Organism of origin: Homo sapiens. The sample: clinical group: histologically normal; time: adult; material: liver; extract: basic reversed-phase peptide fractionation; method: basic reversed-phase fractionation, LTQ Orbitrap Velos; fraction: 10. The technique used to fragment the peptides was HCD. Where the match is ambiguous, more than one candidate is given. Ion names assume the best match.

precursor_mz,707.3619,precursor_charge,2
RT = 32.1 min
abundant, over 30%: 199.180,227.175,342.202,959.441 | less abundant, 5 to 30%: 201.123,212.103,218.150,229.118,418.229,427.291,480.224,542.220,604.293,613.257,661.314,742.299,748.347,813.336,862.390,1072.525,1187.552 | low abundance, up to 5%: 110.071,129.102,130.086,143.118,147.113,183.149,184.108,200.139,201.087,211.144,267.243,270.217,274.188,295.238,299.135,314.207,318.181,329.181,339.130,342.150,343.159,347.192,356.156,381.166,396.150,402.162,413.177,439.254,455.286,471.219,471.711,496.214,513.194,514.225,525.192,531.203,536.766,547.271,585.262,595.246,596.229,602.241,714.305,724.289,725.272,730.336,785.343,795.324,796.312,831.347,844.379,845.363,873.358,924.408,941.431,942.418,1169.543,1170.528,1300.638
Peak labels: y1 147.113, y2 218.150, y3 347.192, y4 418.229, y5 547.271, y6 604.293, y7 661.314, y8 748.347, y9 862.390, y10 959.441, y10^2 480.224, y11 1072.525, y11^2 536.766, y12 1187.552, y13 1300.638, b2 227.175, b3 342.202, b4 455.286, y1-18 129.102, y1-17 130.086, y2-18 200.139, y2-17 201.123, y3-18 329.181, y8-18 730.336, y9-18 844.379, y9-17 845.363, y10-18 941.431, y10-17 942.418, y10-18^2 471.219, y10-17^2 471.711, y12-18 1169.543, y12-17 1170.528, a2 199.180, a3 314.207, a4 427.291, internal-LP-28 183.149, internal-PN-28 184.108, internal-EA 201.087, internal-LP 211.144, internal-PN 212.103, internal-LD 229.118, internal-PNS 299.135, internal-PNSG 356.156, internal-PNSGG 413.177, internal-LDLP 439.254, internal-PNSGGE 542.220
Interpretation: LLDLPNSGGEAQ[+0.9840]AK
Probability correct: 0.99
Elemental formula: C60H100N16O23
Protein match: 3-hydroxyacyl-CoA dehydrogenase type-2 (HSD17B10, Q99714)
Organism: Homo sapiens
Precursor neutral mass: 1412.709 Da